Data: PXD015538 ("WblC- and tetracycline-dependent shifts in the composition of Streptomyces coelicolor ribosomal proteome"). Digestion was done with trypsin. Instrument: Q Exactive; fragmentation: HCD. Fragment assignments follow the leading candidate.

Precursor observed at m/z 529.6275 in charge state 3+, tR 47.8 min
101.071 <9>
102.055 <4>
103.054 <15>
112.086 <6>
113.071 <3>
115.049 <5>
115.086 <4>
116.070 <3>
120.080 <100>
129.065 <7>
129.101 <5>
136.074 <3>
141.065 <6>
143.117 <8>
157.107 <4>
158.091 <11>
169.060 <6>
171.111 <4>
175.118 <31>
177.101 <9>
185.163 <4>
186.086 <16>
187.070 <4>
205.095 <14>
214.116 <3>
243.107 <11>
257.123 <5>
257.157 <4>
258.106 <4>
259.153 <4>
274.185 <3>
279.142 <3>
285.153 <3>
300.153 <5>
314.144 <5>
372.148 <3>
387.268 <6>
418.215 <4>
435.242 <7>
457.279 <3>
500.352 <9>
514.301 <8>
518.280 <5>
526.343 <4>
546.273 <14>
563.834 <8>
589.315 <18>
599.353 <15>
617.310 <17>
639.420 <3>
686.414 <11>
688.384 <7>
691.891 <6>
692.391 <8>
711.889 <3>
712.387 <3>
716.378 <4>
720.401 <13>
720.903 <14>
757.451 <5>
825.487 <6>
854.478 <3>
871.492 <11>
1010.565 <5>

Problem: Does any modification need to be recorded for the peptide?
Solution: No, none to report.

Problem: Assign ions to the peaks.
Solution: Imm-Q at 101.071; Imm-E at 102.055; Imm-R-17 at 112.086; internal-GG at 115.049; Imm-F at 120.080; internal-AG at 129.065; internal-AV-28 at 143.117; y1-18 at 157.107; y1-17 at 158.091; internal-GE-18 at 169.060; internal-AV at 171.111; y1 at 175.118; internal-FG-28 at 177.101; internal-GQ at 186.086; internal-GE at 187.070; internal-FG at 205.095; internal-VN at 214.116; internal-GGQ at 243.107; internal-GQA at 257.123; y2-17 at 257.157; internal-AGE at 258.106; y2 at 274.185; internal-AVN at 285.153; b6-18^2 at 300.153; internal-GGQA at 314.144; internal-NAGE at 372.148; y3 at 387.268; b4 at 418.215; y4 at 500.352; a5 at 518.280; b5 at 546.273; a6 at 589.315; b6 at 617.310; y6 at 686.414; a7 at 688.384; b7 at 716.378; y7 at 757.451; y8 at 871.492

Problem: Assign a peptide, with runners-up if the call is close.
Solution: RFGGQAVNAGEILVR, confident, 99%

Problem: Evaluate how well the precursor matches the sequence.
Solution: Calculated m/z: 529.6302; error: -5.2 ppm.

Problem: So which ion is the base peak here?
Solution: For m/z 120.080, the assignment is Imm-F: the immonium ion of phenylalanine.